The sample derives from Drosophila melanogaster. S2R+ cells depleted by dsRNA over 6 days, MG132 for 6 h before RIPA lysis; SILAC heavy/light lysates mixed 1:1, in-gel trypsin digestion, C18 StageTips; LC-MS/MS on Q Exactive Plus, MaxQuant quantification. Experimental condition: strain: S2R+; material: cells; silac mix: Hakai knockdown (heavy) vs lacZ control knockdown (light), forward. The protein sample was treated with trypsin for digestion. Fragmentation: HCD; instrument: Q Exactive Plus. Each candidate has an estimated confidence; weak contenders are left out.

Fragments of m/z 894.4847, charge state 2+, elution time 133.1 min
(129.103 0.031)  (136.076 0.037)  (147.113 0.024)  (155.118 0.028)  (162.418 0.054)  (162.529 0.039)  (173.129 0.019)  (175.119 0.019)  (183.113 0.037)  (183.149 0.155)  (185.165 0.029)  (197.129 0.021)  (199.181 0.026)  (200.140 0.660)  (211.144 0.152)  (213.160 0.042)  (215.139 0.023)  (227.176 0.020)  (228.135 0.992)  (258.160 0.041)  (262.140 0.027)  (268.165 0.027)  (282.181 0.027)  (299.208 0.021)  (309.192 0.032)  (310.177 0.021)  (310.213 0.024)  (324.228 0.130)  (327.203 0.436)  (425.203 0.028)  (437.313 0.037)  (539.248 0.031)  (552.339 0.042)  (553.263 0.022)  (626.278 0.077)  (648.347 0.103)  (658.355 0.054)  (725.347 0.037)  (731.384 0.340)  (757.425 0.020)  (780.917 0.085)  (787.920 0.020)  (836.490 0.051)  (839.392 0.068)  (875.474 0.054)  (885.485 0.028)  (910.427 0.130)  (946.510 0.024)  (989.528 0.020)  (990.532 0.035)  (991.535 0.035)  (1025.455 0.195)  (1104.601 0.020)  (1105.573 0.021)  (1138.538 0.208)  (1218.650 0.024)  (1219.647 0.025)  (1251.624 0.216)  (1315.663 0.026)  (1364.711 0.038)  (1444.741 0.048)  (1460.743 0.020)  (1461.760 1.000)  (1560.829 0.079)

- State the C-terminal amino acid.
  K, that is, lysine.

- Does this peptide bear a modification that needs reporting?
  No.

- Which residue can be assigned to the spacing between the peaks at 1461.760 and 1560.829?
  With a residue mass of 99.068, valine (V) matches the gap of 99.069.

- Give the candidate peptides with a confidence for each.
  NIVPILLDANVSNYDK
P(correct): 99%

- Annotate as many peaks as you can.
  147.113 -> y1, 262.140 -> y2, 425.203 -> y3, 539.248 -> y4, 626.278 -> y5, 725.347 -> y6, 839.392 -> y7, 910.427 -> y8, 1025.455 -> y9, 1138.538 -> y10, 1251.624 -> y11, 1364.711 -> y12, 1461.760 -> y13, 731.384 -> y13^2+, 1560.829 -> y14, 780.917 -> y14^2+, 228.135 -> b2, 327.203 -> b3, 129.103 -> y1-18, 1444.741 -> y13-17, 309.192 -> b3-18, 310.177 -> b3-17, 200.140 -> a2, 299.208 -> a3, 183.149 -> PI-28 internal, 185.165 -> IV-28 internal, 197.129 -> VP internal, 199.181 -> IL-28 internal, 211.144 -> PI internal, 213.160 -> IV internal, 227.176 -> IL internal, 310.213 -> IVP internal, 324.228 -> PIL internal, 437.313 -> PILL internal, 552.339 -> PILLD internal, 136.076 -> immonium Y

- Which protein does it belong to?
  Protein ROP (Rop, Q07327), residues 398 to 413.